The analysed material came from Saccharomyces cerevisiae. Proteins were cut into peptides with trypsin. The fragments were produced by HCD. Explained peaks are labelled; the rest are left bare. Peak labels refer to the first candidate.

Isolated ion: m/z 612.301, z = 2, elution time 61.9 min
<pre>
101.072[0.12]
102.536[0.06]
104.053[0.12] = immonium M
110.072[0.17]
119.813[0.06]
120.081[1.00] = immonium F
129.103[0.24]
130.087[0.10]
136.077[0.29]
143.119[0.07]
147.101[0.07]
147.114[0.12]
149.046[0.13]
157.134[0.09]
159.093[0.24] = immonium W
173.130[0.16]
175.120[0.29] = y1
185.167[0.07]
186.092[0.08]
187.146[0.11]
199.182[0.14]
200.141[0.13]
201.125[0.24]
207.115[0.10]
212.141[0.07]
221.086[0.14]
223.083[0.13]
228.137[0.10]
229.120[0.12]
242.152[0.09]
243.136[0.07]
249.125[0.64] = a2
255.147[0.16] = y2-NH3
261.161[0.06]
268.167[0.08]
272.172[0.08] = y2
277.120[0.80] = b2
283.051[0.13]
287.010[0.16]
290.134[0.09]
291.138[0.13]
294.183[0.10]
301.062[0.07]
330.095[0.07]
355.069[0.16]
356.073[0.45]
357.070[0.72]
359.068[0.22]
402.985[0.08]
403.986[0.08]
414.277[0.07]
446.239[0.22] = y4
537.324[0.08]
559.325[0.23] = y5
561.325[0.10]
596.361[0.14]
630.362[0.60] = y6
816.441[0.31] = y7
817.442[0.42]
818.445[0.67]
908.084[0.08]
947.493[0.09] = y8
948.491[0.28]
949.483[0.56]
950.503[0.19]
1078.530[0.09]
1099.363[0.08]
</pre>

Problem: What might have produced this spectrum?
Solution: {"FEMWALSSPR": "99%"}